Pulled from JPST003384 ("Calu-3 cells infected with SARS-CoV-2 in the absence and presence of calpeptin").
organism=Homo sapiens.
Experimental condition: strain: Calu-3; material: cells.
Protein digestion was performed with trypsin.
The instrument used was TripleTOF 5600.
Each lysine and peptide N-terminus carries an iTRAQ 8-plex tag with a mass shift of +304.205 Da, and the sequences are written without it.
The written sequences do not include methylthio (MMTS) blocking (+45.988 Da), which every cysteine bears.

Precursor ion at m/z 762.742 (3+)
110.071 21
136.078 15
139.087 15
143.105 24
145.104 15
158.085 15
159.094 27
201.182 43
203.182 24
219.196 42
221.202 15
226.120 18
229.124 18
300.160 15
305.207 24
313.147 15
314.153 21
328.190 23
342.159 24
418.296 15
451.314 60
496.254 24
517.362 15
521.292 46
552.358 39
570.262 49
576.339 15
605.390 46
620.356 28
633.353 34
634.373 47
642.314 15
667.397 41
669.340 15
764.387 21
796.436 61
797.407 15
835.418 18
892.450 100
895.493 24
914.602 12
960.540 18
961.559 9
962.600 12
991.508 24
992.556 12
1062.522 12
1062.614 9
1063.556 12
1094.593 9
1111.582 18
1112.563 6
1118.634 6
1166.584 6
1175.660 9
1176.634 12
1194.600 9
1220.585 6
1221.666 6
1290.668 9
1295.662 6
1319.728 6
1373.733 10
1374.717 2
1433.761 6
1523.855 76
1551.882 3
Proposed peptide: GDVGMAGVAIDTVEDTK
P(correct): 99%
Modified residues: only the fixed ones | Matched intensity: 33% | Bonds covered: 13 of 16 | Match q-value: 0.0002 | Source protein: Methylmalonyl-CoA mutase, mitochondrial (MMUT, P22033) | Protein positions: 155-171 | Precursor neutral mass: 2285.204 Da
Peak assignments:
b7: 892.450
y4: 796.436
y1: 451.314
y3: 667.397
y2: 552.358
b4: 633.353
b8: 991.508
y5: 895.493
b5: 764.387
y7: 1111.582
b6: 835.418
b3: 576.339
b10: 1175.660
b11: 1290.668
y11-18: 1433.761